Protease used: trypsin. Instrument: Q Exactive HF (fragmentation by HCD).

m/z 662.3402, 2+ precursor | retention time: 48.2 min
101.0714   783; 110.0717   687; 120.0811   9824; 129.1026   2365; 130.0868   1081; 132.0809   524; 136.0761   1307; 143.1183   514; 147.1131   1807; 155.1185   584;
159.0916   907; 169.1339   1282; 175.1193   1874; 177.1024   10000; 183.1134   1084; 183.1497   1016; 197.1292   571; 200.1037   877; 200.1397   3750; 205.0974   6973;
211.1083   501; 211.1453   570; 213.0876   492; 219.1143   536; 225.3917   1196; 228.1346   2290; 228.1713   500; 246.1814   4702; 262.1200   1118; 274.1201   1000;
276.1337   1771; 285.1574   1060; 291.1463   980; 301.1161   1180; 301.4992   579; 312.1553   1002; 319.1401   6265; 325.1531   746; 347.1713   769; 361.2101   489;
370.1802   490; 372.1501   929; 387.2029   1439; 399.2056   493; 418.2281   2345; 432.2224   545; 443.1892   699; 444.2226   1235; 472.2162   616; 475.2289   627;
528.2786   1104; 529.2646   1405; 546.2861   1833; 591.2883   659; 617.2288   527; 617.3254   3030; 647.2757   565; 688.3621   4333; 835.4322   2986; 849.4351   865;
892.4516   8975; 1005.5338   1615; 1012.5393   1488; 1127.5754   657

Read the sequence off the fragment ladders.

The 2+ precursor ion, m/z 662.3402, has neutral mass 1322.666 Da.

y series | from C-terminus | start H2O + H+ (19.018):
y1 147.1131: +128.0953 = K
y2 246.1814: +99.0683 = V
y3 361.2101: +115.0287 = D
y4 418.2281: +57.0180 = G
y5 546.2861: +128.0580 = Q
y6 617.3254: +71.0393 = A
y7 688.3621: +71.0367 = A
y8 835.4322: +147.0701 = F
y9 892.4516: +57.0194 = G
y10 1005.5338: +113.0822 = L/I
Going from the last y ion to the whole peptide (MH+): 318.14 = a stretch of undetermined residues

The b series is read from the N-terminus and starts from a proton (1.007):
b2 205.0974: +204.0901 = tentatively F + G, order unknown
b3 319.1401: +114.0427 = N
b4 432.2224: +113.0823 = L/I

That gives [204.0901 Da]NLGFAAQGDVK; these steps do not settle the rest. L = Leu or Ile.

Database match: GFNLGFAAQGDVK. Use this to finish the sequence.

GF accounts for the 204.0901 gap (calc. 204.090).
Total: 1322.662 Da calculated, 1322.666 Da from the precursor.

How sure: 99%
Peaks accounted for: y1 147.11 | y2 246.18 | y3 361.21 | y4 418.23 | y5 546.29 | y6 617.33 | y7 688.36 | y8 835.43 | y9 892.45 | y10 1005.53 | b2 205.10 | b3 319.14 | b4 432.22 | y1-H2O 129.10 | y1-NH3 130.09 | y2-H2O 228.17 | y5-H2O 528.28 | y5-NH3 529.26 | b5-NH3 472.22 | a2 177.10 | a3 291.15 | internal-AQ 200.10 | internal-NL-CO 200.14 | internal-FA 219.11 | internal-NL 228.13 | internal-FN 262.12 | internal-GFA 276.13 | internal-NLG 285.16 | internal-QGD 301.12 | internal-GFAA 347.17 | internal-AQGD 372.15 | imm Q 101.07 | imm F 120.08